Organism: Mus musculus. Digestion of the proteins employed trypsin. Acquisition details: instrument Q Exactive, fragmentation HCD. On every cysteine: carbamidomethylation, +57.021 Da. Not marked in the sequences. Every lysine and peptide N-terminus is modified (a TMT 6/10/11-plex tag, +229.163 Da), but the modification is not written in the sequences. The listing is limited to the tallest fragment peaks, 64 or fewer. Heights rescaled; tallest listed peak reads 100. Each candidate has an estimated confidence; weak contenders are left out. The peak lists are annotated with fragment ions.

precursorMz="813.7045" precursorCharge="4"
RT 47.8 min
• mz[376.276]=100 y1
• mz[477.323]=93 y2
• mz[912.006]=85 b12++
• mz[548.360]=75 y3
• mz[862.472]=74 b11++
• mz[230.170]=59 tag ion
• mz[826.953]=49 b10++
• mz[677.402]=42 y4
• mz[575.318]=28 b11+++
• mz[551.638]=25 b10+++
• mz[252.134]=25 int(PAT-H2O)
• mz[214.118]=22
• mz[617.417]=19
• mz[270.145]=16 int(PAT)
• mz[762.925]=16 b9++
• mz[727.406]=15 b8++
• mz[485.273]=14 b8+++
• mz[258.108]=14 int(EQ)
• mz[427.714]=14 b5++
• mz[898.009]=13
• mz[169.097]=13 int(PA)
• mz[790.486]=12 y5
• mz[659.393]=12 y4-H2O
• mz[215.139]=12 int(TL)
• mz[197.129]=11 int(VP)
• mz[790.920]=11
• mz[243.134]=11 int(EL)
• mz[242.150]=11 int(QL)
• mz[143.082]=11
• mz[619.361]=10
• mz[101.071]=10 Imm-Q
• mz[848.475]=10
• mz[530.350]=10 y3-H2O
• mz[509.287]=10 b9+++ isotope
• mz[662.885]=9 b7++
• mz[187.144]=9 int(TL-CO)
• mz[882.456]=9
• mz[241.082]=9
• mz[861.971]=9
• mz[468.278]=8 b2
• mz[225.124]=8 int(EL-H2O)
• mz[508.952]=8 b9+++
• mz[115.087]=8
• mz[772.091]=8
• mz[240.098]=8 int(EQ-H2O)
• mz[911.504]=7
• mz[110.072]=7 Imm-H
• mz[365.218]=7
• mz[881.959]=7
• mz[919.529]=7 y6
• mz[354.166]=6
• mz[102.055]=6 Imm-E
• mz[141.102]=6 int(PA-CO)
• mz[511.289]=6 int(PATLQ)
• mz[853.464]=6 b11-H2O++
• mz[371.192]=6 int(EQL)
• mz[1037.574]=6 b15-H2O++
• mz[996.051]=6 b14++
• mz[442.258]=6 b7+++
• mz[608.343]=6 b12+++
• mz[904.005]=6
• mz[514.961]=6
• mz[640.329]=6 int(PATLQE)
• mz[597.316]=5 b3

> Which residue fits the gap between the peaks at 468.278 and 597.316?
The gap equals 129.038 and corresponds to glutamate (E), which has a residue mass of 129.043.

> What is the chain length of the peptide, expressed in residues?
23 residues long.

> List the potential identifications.
THEEQLKEAQAVPATLQELEATK
Confidence: confident
Not ruled out: none found

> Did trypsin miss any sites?
Yes; the enzyme missed 1, after K7.

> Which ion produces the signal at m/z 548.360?
You are looking at y3 at m/z 548.360, which corresponds to the last 3 residues (ATK), charge 1+.

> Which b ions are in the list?
b2, b3, b5, b7, b8, b9, b10, b11, b12 and b14.